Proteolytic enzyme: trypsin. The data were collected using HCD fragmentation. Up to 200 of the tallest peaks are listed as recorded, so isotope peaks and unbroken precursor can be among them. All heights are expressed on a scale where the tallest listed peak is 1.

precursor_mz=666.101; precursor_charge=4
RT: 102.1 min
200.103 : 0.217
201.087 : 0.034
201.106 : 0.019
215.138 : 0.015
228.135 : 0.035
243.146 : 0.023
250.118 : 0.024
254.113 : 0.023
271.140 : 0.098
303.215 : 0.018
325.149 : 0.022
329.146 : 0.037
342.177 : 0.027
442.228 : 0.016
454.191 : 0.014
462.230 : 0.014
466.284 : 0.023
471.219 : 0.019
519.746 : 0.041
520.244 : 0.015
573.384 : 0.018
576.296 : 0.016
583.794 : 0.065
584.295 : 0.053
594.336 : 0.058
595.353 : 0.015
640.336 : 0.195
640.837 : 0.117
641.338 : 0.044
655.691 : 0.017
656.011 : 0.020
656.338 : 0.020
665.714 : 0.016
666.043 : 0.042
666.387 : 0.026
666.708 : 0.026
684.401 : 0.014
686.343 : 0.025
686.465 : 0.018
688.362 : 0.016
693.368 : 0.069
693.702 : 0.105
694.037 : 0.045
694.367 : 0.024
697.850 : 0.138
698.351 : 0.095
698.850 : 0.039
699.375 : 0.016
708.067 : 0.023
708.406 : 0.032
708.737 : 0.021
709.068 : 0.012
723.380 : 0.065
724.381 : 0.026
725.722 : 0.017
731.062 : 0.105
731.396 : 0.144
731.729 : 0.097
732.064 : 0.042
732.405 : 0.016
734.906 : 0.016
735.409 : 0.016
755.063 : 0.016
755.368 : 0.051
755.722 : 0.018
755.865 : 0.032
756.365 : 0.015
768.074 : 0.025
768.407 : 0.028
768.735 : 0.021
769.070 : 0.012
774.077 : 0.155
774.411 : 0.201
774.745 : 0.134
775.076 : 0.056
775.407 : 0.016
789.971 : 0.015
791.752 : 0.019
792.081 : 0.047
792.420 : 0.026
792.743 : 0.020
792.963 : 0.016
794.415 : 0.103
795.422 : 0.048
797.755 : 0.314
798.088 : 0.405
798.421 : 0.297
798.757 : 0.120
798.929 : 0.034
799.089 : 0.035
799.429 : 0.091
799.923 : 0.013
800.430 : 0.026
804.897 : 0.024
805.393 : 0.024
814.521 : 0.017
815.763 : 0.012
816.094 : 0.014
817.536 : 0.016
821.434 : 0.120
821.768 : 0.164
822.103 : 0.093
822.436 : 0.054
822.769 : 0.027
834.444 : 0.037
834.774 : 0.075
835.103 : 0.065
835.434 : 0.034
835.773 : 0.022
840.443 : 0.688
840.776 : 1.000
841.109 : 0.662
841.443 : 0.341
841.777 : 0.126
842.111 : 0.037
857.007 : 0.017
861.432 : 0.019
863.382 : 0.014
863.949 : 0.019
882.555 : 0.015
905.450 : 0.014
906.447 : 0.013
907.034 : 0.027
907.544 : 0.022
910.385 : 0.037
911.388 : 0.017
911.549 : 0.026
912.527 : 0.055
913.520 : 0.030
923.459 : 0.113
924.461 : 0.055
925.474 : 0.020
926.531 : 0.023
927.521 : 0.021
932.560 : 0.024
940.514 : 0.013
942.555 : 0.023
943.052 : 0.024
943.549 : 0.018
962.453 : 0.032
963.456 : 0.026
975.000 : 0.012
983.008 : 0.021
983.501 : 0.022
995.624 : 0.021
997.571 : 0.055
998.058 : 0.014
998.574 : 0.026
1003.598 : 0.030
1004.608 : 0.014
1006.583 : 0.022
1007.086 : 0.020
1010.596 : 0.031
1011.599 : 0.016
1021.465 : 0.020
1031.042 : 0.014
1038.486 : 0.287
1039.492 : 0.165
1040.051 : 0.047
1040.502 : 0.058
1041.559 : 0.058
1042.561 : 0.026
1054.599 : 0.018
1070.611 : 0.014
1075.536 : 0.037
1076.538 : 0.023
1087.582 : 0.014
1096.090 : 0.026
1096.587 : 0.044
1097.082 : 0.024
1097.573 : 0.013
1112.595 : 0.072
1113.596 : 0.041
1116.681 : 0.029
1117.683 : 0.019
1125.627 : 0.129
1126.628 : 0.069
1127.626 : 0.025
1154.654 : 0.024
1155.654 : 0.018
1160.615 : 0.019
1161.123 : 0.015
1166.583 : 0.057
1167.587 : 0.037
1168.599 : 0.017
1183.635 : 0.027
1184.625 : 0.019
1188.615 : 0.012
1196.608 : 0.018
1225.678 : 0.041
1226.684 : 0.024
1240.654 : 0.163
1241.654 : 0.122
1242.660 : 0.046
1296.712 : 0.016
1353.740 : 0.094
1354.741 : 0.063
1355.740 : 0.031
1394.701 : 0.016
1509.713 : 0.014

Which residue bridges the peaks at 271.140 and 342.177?
The gap is 71.037, which matches alanine (A), residue mass 71.037.

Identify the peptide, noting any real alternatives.
1. (+43.01)-VGAAEIISRIVDDLKDEAEQYRK	near certain, 99%

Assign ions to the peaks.
840.776 [y22+++ isotope]; 840.443 [y22+++]; 841.109 [y22+++ 2nd isotope]; 798.088 [y20+++ isotope]; 841.443 [y22+++ 3rd isotope]; 797.755 [y20+++]; 798.421 [y20+++ 2nd isotope]; 1038.486 [y8]; 200.103 [b2]; 774.411 [y19+++ isotope]; 640.336 [y10++]; 1039.492 [y8 isotope]; 821.768 [y21+++ isotope]; 774.077 [y19+++]; 731.396 [y18+++ isotope]; 697.850 [y11++]; 774.745 [y19+++ 2nd isotope]; 821.434 [y21+++]; 798.757 [y20+++ 3rd isotope]; 640.837 [y10++ isotope]; 923.459 [y7]; 731.062 [y18+++]; 693.702 [y17+++ isotope]; 794.415 [y6]; 271.140 [b3]; 731.729 [y18+++ 2nd isotope]; 698.351 [y11++ isotope]; 822.103 [y21+++ 2nd isotope]; 693.368 [y17+++]; 583.794 [y9++]; 723.380 [y5]; 1040.502 [y8 2nd isotope]; 594.336 [y4]; 1166.583 [y9]; 775.076 [y19+++ 3rd isotope]; 912.527 [a9]; 924.461 [y7 isotope]; 822.436 [y21+++ 3rd isotope]; 584.295 [y9++ isotope]; 755.368 [y12++]; 795.422 [y6 isotope]; 694.037 [y17+++ 2nd isotope]; 1096.587 [y18++ isotope]; 641.338 [y10++ 2nd isotope]; 732.064 [y18+++ 3rd isotope]; 519.746 [y8++]; 698.850 [y11++ 2nd isotope]; 329.146 [int AEQ]; 1167.587 [y9 isotope]; 201.087 [int AE]; 755.865 [y12++ isotope]; 342.177 [b4]; 1096.090 [y18++]; 724.381 [y5 isotope]; 1097.082 [y18++ 2nd isotope]; 805.393 [y13++ isotope]; 804.897 [y13++]; 694.367 [y17+++ 3rd isotope]; 243.146 [a3]; 983.501 [y16++ isotope]; 983.008 [y16++]; 1021.465 [y8-NH3]; 471.219 [b5]; 201.106 [b2 isotope]; 1160.615 [y19++]; 861.432 [y14++]; 303.215 [y2]; 1168.599 [y9 2nd isotope]; 1394.701 [y11]; 520.244 [y8++ isotope]; 1161.123 [y19++ isotope]; 756.365 [y12++ 2nd isotope]; 905.450 [y7-H2O]; 1031.042 [y17-NH3++]; 462.230 [y7++]; 1087.582 [y18-NH3++]; 1509.713 [y12]; 940.514 [b9]; 906.447 [y7-H2O isotope]

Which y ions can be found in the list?
y2, y4, y5, y6, y7, y8, y9, y10, y11, y12, y13, y14, y16, y17, y18, y19, y20, y21 and y22.